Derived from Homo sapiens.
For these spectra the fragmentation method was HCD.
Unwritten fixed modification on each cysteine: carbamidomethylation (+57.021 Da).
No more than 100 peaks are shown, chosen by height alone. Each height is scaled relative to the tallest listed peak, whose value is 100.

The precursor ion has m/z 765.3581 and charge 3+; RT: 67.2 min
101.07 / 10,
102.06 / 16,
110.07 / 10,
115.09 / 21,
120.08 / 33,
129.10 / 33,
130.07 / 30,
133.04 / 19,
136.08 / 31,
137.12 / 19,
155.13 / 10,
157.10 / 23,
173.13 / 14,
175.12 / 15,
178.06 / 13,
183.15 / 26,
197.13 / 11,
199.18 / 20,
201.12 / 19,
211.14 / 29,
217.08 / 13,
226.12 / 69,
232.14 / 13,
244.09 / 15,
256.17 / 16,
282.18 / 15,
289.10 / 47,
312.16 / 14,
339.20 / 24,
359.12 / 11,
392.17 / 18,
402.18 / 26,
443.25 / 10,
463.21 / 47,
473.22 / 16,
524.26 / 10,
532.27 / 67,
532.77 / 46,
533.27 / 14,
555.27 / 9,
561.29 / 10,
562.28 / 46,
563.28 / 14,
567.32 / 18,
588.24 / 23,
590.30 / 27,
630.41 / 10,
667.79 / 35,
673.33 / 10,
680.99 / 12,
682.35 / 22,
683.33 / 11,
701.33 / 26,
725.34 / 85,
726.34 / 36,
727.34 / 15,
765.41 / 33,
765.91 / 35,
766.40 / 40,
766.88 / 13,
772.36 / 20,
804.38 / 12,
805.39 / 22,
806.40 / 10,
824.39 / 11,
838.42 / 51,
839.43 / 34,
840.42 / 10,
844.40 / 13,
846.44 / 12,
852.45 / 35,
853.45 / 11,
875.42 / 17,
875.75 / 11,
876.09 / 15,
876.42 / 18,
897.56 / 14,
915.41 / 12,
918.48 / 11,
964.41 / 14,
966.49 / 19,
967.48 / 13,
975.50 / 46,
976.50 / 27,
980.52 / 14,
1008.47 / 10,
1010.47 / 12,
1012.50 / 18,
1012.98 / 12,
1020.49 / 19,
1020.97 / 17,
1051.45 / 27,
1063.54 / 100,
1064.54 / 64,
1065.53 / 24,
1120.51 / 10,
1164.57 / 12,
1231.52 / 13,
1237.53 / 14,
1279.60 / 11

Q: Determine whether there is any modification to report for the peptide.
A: No modifications to list.

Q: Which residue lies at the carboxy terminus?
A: R, arginine.

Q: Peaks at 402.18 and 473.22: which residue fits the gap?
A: The residue mass of alanine (A) is 71.04, which matches the gap of 71.04.

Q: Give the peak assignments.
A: 175.12 = y1 +R | 232.14 = y2 +G | 392.17 = y3 +C | 463.21 = y4 +A | 562.28 = y5 +V | 725.34 = y6 +Y | 838.42 = y7 +L | 966.49 = y8 +Q | 1063.54 = y9 +P | 532.27 = y9(2+) | 1279.60 = y11 +DT | 289.10 = b2 +CQ | 402.18 = b3 +I | 473.22 = b4 +A | 588.24 = b5 +D | 701.33 = b6 +L | 772.36 = b7 +A | 1231.52 = b11 | 683.33 = b6-H2O | 133.04 = a1 | 339.20 = PQL internal | 359.12 = NED internal | 101.07 = imm Q | 102.06 = imm E | 136.08 = imm Y | 532.77 = y9(2+) isotope | 533.27 = y9(2+) 2nd isotope | 563.28 = y5 isotope | 726.34 = y6 isotope | 727.34 = y6 2nd isotope | 839.43 = y7 isotope | 840.42 = y7 2nd isotope | 967.48 = y8 isotope | 1064.54 = y9 isotope

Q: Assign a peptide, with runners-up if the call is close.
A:
- CQIADLANEDTPQLYVACGR [near certain]

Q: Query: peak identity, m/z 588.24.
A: That peak, m/z 588.24, is b5: the first 5 residues (CQIAD), charge 1+.

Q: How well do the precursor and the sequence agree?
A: The theoretical value, m/z 765.3562, yields a relative error of +2.5 ppm.